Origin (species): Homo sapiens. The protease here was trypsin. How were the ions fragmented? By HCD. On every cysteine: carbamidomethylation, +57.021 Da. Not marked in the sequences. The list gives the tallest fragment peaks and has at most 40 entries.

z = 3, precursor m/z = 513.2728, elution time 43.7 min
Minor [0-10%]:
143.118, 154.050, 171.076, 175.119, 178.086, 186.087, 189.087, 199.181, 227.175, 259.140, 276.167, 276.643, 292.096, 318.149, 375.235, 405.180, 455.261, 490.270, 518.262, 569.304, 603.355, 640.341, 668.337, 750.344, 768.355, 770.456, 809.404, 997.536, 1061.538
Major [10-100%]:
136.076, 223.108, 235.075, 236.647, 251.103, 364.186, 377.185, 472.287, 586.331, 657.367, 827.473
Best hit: SYLLSM[Oxidation]GIANPVTR
Conf.: 99%
Monoisotopic mass: 1536.7970 Da
Precursor error: -0.3 ppm
Matched intensity: 87%
Cleavages seen: 11 of 13
Taxon: Homo sapiens
Stretches of unproven order: S1-Y2, S5-M6
Peak annotations:
- 136.076: imm. Y
- 175.119: y1
- 186.087: AN internal
- 199.181: LL-CO internal
- 223.108: a2
- 227.175: LL internal
- 235.075: SM[Oxidation] internal
- 236.647: y4 2+
- 251.103: b2
- 259.140: y2-NH3
- 276.167: y2
- 292.096: SM[Oxidation]G internal
- 318.149: M[Oxidation]GI internal
- 364.186: b3
- 375.235: y3
- 405.180: LSM[Oxidation]G internal
- 455.261: y4-NH3
- 472.287: y4
- 569.304: y5-NH3
- 586.331: y5
- 640.341: y6-NH3
- 657.367: y6
- 750.344: b7-H2O
- 768.355: b7
- 770.456: y7
- 827.473: y8
- 997.536: y10-CH4SO
- 1061.538: y10